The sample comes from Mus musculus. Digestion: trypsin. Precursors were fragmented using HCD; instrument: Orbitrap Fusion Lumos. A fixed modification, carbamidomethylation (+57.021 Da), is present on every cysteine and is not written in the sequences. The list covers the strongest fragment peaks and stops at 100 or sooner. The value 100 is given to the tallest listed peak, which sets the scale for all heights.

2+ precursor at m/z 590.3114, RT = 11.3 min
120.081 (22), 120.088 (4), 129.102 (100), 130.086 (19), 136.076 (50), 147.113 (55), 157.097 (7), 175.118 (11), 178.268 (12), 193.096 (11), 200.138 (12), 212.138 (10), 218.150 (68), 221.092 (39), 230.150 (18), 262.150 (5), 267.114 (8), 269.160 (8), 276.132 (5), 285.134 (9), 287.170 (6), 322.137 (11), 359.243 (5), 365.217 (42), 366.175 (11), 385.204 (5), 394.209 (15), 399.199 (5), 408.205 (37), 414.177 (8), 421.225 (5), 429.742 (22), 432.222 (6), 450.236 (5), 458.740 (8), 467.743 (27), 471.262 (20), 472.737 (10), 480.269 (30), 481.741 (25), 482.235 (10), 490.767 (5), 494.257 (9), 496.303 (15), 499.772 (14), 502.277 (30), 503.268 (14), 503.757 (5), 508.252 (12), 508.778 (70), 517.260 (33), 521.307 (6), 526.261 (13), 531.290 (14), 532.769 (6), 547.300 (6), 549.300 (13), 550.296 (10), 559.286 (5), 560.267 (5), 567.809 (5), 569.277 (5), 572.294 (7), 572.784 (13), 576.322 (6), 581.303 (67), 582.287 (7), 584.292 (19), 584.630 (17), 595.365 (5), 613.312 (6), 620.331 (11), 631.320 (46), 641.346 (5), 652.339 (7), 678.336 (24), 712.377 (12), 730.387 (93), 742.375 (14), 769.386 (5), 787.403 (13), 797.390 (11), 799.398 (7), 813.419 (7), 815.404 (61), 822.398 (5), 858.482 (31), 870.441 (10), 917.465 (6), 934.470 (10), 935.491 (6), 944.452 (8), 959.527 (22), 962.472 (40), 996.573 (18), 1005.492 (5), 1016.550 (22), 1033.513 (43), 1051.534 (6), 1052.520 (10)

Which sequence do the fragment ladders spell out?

From precursor m/z 590.3114 and charge 2+, the neutral mass comes to 1178.608 Da.

y fragments, read from the C-terminus, starting with one water and one proton (19.018):
y1 147.113: +128.095 = K
y2 218.150: +71.037 = A
y3 365.217: +147.067 = F
y4 502.277: +137.060 = H
y5 631.320: +129.043 = E
y6 730.387: +99.067 = V
y7 858.482: +128.095 = K
y8 959.527: +101.045 = T
y9 1016.550: +57.023 = G
From the end of the y ladder to the whole peptide (MH+): 163.07 = Y

Here is the b series, read from the N-terminus and starting from a proton (1.007):
b2 221.092: +220.085 = possibly G + Y
b3 322.137: +101.045 = T
b4 450.236: +128.099 = K
b5 549.300: +99.064 = V
b7 815.404: +266.104 = possibly E + H
b8 962.472: +147.068 = F
b9 1033.513: +71.041 = A
From the final b ion to the whole peptide (MH+ minus water): 128.09 = K

Record: peptide YGTKVEHFAK, matched; mass 1178.608 Da, calculated.

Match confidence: very strong, 99%
Explained peaks: 129.10 y1-H2O+, 730.39 y6+, 508.78 y9++, 218.15 y2+, 581.30 p-H2O++, 815.40 b7+, 147.11 y1+, 136.08 imm(Y), 631.32 y5+, 1033.51 b9+, 365.22 y3+, 962.47 b8+, 221.09 b2+, 408.21 b7++, 517.26 b9++, 858.48 y7+, 502.28 y4+, 480.27 y8++, 481.74 b8++, 429.74 y7++, 1016.55 y9+, 120.08 imm(F), 959.53 y8+, 471.26 y8-H2O++, 130.09 y1-NH3+, 230.15 int(TK), 499.77 y9-H2O++, 531.29 b5-H2O+, 549.30 b5+, 508.25 b9-H2O++, 712.38 y6-H2O+, 200.14 y2-H2O+, 797.39 b7-H2O+, 322.14 b3+, 193.10 a2+, 366.18 int(VEH), 472.74 b8-H2O++, 212.14 int(TK-H2O), 285.13 int(HF), 944.45 b8-H2O+, 414.18 int(EHF), 269.16 int(GTK-H2O), 613.31 y5-H2O+, 432.22 b4-H2O+, 521.31 a5+, 287.17 int(GTK), 450.24 b4+, 399.20 b7-H2O++